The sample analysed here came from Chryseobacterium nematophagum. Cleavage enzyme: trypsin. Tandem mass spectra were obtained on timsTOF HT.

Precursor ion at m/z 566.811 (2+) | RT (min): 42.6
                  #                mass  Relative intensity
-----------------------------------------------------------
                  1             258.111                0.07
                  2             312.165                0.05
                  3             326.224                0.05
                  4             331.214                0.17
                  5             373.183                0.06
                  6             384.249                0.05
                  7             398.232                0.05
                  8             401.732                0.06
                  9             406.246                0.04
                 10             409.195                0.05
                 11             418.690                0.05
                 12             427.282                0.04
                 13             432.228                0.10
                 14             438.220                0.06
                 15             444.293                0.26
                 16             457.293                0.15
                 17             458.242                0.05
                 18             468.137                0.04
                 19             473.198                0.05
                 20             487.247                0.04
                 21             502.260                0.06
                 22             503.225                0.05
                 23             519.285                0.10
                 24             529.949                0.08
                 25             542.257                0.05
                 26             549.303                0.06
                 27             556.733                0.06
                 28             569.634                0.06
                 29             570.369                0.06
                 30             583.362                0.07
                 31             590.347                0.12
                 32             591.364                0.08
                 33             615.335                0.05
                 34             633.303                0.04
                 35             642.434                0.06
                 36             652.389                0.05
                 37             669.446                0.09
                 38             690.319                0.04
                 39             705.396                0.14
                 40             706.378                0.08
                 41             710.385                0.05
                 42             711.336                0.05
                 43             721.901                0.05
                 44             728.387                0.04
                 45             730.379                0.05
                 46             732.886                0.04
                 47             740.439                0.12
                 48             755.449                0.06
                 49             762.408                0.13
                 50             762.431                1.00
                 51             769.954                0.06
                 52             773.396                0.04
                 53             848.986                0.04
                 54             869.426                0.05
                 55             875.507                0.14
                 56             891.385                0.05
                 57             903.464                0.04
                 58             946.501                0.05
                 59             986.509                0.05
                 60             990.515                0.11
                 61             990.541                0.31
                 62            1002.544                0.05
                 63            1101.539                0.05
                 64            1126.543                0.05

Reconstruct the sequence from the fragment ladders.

For precursor m/z 566.811 and charge 2+: neutral mass 1131.607 Da.

The y ladder begins at 19.018 (water plus a proton) and is read from the C-terminus:
y 331.214: +312.196 = possibly R + R
y 444.293: +113.079 = L/I
y 591.364: +147.071 = F
y 705.396: +114.032 = N
y 762.431: +57.035 = G
y 875.507: +113.076 = L/I
y 990.541: +115.034 = D
Remaining mass between the last y ion and MH+: 142.07 = possibly A + A

Series: b; read from: N-terminus; start: a proton (1.007):
b 258.111: +257.104 = perhaps A + W, or E + Q (order unknown)
b 542.257: +284.146 = perhaps F + H, or Q + R (order unknown)

Partial sequence: (142.07 Da)DLGNFL(312.196 Da). Mass does not tell L from I, so L stands for either.

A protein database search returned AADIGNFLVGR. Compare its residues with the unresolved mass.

142.07 Da is AA, whose residues add up to 142.074.
312.196 Da is VGR, whose residues add up to 312.191.
The whole peptide comes to 1131.604 Da, against 1131.607 measured.

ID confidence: firm
Fragment matches: y3 at 331.21, y4 at 444.29, y5 at 591.36, y6 at 705.40, y7 at 762.43, y8 at 875.51, y9 at 990.54, b3 at 258.11, b6 at 542.26, int(IGNF) at 432.23